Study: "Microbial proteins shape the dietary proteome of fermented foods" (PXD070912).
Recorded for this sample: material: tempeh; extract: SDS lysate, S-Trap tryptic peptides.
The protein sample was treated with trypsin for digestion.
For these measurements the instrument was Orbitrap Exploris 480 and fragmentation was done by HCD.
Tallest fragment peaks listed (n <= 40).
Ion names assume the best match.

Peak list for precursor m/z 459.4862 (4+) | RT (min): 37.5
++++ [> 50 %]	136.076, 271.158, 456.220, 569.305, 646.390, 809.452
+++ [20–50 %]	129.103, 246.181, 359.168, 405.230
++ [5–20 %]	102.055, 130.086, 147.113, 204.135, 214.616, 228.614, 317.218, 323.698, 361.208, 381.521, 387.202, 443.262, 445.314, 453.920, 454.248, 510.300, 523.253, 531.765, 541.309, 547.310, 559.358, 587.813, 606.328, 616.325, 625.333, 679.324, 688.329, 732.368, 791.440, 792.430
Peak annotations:
m/z 102.055: Imm-E
m/z 129.103: y1-H2O
m/z 130.086: y1-NH3
m/z 147.113: y1
m/z 246.181: y2
m/z 361.208: y3
m/z 387.202: y7++
m/z 523.253: b8-NH3++
m/z 531.765: b8++
m/z 547.310: y5
m/z 679.324: b11-H2O++
m/z 688.329: b11++
Peptide: KREEFKDEPESVDVK - fairly confident
Modified residues: none
Chemical formula: C79H127N21O29
Theoretical neutral mass: 1833.9109 Da
Mass error: +2.6 ppm
Intensity explained: 15%
Bonds covered: 6 of 14
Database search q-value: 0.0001
Residues whose order the peaks leave open: K1-E8, P9-E10
Probably co-isolated: SRDPIYSNKLGK, 3+, precursor 459.92. Ions: y2 204.135, y3 317.218, b3 359.168, y4 445.314, b4 456.220, y5 559.358, b5 569.305, y6 646.390, b6 732.368, y7 809.452